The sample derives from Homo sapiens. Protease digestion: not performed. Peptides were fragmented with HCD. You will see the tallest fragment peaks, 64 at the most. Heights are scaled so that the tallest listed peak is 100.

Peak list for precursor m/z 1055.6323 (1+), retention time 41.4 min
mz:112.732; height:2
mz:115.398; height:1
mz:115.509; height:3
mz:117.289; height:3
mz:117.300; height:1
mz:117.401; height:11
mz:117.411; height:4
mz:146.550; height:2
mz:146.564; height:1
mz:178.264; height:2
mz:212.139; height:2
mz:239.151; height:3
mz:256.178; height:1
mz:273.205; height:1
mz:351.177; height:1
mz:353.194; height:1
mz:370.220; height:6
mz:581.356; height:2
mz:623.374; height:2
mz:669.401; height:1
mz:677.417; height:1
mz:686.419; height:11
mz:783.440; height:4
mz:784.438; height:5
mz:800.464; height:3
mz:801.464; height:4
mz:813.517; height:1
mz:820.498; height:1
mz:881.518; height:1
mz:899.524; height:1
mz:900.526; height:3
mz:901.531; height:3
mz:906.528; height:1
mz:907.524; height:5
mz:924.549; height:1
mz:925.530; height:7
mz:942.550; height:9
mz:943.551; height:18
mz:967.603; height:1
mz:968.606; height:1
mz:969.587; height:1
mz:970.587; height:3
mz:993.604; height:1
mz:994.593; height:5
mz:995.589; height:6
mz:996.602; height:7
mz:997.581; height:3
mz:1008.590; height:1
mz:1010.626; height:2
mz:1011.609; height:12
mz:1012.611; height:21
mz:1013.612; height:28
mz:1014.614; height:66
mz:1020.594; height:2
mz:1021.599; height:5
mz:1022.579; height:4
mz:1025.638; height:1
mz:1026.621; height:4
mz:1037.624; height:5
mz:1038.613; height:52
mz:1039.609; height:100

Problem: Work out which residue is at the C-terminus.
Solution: Leucine or isoleucine, written L/I.

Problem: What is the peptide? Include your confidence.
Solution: VRNPRITSL
How sure: 0.98
Other candidates: none

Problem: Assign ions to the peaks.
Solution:
mz,ion
1038.613,prec-NH3+
686.419,y6+
370.220,b3+
1037.624,prec-H2O+
783.440,y7-NH3+
800.464,y7+
623.374,b5+
906.528,b8-H2O+
256.178,b2+

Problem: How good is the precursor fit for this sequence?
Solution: The calculated m/z is 1055.6320, so the error is +0.3 ppm.

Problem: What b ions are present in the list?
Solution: b2, b3 and b5.

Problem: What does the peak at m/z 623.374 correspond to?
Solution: Ion: b5+. m/z: 623.374. Corresponds to the first 5 residues (VRNPR), charge 1+.

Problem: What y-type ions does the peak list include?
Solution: y6 and y7.